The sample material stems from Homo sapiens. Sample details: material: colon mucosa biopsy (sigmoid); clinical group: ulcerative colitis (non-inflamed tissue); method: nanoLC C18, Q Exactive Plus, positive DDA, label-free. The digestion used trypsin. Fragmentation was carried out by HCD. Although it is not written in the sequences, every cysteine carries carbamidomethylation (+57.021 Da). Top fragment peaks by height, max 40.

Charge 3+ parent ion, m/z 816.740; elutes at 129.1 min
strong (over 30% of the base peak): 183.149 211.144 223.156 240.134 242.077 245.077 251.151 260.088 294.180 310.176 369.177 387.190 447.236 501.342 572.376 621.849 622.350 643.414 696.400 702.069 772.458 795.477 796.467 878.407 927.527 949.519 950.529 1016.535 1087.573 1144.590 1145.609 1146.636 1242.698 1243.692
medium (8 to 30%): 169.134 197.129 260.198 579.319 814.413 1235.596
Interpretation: EKEPIVDNTNYGADEEAAGALLK picked at isotope +1
Confidence: 90%
Also possible: none found
Elemental formula: C105H167N27O40
Matched intensity: 32%
Protein: Spectrin alpha chain, erythrocytic 1 (SPTA1, P02549)
Species: Homo sapiens
Neutral mass: 2447.198 Da (M+1 peak)
Order not shown by the fragments: E1-E3, P4-V6, D7-Y11, D14-E15, G19-L21, L22-K23
Identified fragments:
  260.198 y2+
  501.342 y5+
  572.376 y6+
  643.414 y7+
  772.458 y8+
  1016.535 y10+
  1087.573 y11+
  1144.590 y12+
  387.190 b3+
  696.400 b6+
  240.134 b2-H2O+
  369.177 b3-H2O+
  579.319 b5-H2O+